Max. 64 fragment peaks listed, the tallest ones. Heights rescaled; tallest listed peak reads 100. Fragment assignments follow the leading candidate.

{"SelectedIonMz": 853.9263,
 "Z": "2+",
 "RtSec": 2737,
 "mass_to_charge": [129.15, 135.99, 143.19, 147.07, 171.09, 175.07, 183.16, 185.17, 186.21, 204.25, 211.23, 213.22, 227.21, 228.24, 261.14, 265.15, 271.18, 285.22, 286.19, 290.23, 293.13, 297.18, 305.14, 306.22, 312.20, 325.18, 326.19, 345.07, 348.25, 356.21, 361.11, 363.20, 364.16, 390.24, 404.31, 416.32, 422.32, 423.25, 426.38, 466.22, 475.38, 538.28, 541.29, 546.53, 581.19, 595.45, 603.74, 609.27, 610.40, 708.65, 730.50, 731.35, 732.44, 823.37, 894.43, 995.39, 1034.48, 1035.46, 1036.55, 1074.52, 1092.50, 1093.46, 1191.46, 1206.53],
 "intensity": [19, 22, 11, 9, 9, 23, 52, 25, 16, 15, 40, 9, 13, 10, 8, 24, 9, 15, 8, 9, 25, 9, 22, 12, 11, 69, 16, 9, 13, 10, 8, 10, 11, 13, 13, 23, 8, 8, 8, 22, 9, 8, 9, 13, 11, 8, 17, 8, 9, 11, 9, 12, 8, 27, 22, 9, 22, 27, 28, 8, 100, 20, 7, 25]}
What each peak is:
b(10)	1035.46
y(3)	305.14
y(9)	1034.48
y(1)-H2O	129.15
b(3)	285.22
y(2)	204.25
y(4)	404.31
a(2)	143.19
b(4)	356.21
b(2)	171.09
y(1)	147.07
y(5)	541.29
Proposed peptides:
* GLNAM[+15.9949]GIPHQMHVTGK, probability 0.85
Mods: oxidation on M5
Theoretical neutral mass: 1705.8392 Da
Precursor neutral mass: 1705.838 Da
Residues the ladder does not order: G1-L2, M5-I7, P8-Q10

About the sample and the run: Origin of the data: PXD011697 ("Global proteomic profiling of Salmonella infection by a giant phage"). The sample comes from Salmonella phage SPN3US. Recorded for this sample: material: cells; medium: M9CA medium with glucose. Digestion enzyme: trypsin. What were the spectra measured on? Orbitrap Fusion Lumos. The fragment scans are low resolution (about ±0.5 m/z).